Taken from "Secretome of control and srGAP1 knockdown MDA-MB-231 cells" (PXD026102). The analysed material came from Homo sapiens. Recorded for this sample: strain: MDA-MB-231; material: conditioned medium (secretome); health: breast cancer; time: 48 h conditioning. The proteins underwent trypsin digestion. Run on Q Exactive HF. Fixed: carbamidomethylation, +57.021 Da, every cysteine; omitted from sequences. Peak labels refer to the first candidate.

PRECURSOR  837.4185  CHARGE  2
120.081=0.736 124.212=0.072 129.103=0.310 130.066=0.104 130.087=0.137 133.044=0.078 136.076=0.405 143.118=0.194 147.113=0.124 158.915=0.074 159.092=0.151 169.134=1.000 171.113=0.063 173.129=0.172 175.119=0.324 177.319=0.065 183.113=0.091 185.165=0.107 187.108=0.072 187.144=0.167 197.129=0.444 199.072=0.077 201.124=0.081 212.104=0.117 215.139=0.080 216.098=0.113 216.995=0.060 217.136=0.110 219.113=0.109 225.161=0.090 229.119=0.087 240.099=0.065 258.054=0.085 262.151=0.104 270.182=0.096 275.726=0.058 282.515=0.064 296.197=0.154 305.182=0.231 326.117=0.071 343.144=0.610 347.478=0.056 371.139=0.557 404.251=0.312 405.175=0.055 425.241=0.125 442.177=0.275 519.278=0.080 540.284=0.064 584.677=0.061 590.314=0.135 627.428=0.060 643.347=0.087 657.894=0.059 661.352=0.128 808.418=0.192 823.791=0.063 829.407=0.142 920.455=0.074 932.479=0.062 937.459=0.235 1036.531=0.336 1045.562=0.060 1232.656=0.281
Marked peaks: {"internal PV-CO": 169.134, "imm F": 120.081, "a3": 343.144, "b3": 371.139, "internal PV": 197.129, "y10": 1036.531, "y4": 404.251, "y1-H2O": 129.103, "y12": 1232.656, "b4": 442.177, "y9": 937.459, "y3": 305.182, "y8": 808.418, "internal PVV": 296.197, "y1-NH3": 130.087, "y6": 590.314, "y7": 661.352, "internal PVVE": 425.241, "y1": 147.113, "internal FA": 219.113, "y7-H2O": 643.347, "internal VE": 229.119, "b2": 258.054, "internal VE-CO": 201.124, "y5": 519.278, "a1": 133.044, "internal FAAD": 405.175}
ID: CN[Ammonia-loss]LAPVVEFAADVGTK, moderate, 75%